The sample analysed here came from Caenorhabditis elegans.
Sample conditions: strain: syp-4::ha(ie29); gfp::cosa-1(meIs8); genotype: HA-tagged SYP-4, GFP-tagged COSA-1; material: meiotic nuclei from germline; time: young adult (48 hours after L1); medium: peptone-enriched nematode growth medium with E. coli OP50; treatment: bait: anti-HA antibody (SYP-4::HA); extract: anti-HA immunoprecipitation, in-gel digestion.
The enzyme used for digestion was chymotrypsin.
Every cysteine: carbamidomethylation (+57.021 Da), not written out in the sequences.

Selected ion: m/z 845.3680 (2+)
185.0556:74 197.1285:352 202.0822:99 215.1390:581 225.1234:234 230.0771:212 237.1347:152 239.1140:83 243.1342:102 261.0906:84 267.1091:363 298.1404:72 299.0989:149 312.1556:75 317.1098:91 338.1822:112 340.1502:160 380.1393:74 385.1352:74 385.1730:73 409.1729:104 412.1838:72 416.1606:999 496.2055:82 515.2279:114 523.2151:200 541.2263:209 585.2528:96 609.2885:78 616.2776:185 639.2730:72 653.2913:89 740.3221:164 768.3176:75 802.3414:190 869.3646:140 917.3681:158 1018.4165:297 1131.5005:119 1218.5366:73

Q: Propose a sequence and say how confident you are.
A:
* ELDNSLTDGETVHEM 99%

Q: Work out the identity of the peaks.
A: 416.1606 (y3); 215.1390 (a2); 267.1091 (internal HE); 1018.4165 (y9); 225.1234 (b2-18); 230.0771 (internal DN); 541.2263 (b5-18); 802.3414 (y7); 616.2776 (y5); 340.1502 (b3-18); 917.3681 (y8); 237.1347 (internal VH); 299.0989 (internal DNS-18); 1131.5005 (y10); 515.2279 (y4); 338.1822 (internal TVH); 243.1342 (b2); 202.0822 (internal NS); 317.1098 (internal DNS); 261.0906 (y2-18); 239.1140 (internal HE-28); 1218.5366 (y11)

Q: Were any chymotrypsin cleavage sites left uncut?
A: Cleavage was missed after L2 and L6, for a total of 2.

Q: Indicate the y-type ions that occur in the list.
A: y3, y4, y5, y7, y8, y9, y10 and y11.